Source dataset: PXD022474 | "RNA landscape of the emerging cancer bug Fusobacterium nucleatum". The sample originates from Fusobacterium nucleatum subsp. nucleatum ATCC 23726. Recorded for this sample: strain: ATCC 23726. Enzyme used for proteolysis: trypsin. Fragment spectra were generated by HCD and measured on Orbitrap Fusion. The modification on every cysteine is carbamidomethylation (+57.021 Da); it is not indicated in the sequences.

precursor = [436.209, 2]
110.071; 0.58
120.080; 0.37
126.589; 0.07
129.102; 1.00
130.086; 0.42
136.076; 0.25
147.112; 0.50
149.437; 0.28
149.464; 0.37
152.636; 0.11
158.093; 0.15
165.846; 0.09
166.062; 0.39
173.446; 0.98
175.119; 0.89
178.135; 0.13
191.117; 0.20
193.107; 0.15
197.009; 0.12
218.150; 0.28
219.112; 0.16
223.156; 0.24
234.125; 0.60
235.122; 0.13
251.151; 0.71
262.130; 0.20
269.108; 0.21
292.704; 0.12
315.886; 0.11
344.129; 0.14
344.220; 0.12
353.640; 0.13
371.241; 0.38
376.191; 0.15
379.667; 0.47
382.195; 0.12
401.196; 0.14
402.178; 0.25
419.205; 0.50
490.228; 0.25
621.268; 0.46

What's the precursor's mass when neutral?
Applying (m/z − 1.00728) × 2 yields 870.403 Da.

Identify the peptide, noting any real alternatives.
1. LHMNNDK | fairly high, 90%

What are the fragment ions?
{"imm(H)": 110.071, "y1-H2O+": 129.102, "y1-NH3+": 130.086, "y1+": 147.112, "a2+": 223.156, "b2+": 251.151, "y6++": 379.667, "b3+": 382.195, "y4+": 490.228, "y5+": 621.268}

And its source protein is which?
DNA polymerase III, beta subunit (dnaN, D5RFT5), residues 261 to 267.